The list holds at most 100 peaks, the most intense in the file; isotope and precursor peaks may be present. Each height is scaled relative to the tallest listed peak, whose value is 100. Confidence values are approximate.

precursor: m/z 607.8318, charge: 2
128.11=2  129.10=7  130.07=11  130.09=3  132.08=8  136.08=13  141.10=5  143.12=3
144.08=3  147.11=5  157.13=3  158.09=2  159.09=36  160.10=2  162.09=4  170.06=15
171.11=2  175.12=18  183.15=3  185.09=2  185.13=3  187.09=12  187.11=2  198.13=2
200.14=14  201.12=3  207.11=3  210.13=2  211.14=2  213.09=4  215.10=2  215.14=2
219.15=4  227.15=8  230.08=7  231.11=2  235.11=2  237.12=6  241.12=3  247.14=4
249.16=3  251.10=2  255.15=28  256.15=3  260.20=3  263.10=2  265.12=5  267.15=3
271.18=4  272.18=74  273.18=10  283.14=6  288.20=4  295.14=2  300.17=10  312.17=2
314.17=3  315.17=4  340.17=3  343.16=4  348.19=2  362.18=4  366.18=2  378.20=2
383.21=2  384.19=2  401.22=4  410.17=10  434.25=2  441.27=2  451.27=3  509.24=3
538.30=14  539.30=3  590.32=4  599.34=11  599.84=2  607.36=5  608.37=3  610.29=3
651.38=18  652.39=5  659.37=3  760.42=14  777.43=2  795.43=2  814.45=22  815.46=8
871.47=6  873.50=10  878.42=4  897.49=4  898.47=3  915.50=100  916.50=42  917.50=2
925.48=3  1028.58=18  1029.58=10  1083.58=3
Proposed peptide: WITYLSYIR - 99%
PTMs: none | Calculated monoisotopic mass: 1213.6495 Da | Precursor mass error: -0.4 ppm | Share of listed intensity explained: 58% | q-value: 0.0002 | Residues the ladder does not order: none
Explained peaks: immonium Y = 136.08, y1-NH3 = 158.09, immonium W = 159.09, immonium W M+1 = 160.10, y1 = 175.12, internal LS = 201.12, internal IT = 215.14, internal TY-CO = 237.12, internal SY = 251.10, internal TY = 265.12, y2-NH3 = 271.18, a2 = 272.18, a2 M+1 = 273.18, y2 = 288.20, b2 = 300.17, b3-H2O = 383.21, b3 = 401.22, y3 = 451.27, y4 = 538.30, y4 M+1 = 539.30, y5 = 651.38, y5 M+1 = 652.39, y6 = 814.45, y6 M+1 = 815.46, y7-H2O = 897.49, y7-NH3 = 898.47, y7 = 915.50, y7 M+1 = 916.50, y7 M+2 = 917.50, y8 = 1028.58, y8 M+1 = 1029.58

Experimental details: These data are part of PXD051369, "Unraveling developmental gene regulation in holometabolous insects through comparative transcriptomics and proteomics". Derived from Bombyx mori. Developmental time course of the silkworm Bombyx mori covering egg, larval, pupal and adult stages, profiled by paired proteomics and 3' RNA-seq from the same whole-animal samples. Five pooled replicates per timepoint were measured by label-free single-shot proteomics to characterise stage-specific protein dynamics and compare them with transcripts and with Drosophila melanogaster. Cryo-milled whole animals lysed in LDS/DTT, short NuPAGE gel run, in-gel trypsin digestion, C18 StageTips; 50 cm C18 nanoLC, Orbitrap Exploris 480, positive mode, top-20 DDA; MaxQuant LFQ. Sample conditions: material: whole animal; time: pupa, day 3 post-pupation; stage: pupa. Protease for the digest: trypsin. Acquired on Orbitrap Exploris 480 with HCD.